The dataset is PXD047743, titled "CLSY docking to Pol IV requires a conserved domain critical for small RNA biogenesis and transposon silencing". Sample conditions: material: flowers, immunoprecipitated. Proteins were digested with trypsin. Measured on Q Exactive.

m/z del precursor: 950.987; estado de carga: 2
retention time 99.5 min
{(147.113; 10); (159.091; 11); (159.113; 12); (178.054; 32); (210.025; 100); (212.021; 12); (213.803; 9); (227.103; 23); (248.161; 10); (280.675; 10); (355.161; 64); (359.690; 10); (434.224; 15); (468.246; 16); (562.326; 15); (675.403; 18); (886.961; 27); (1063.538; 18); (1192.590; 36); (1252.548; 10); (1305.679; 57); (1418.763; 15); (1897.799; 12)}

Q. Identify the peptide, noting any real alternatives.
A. GAPEQIIELC[Carbamidomethyl]DLKGETK (99%)

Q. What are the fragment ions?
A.
355.161,b(4)+
1305.679,y(11)+
1192.590,y(10)+
886.961,y(15)++
227.103,internal PE
1063.538,y(9)+
675.403,y(6)+
468.246,internal PEQI
1418.763,y(12)+
434.224,y(4)+
562.326,y(5)+
248.161,y(2)+
147.113,y(1)+

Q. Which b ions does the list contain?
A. b4.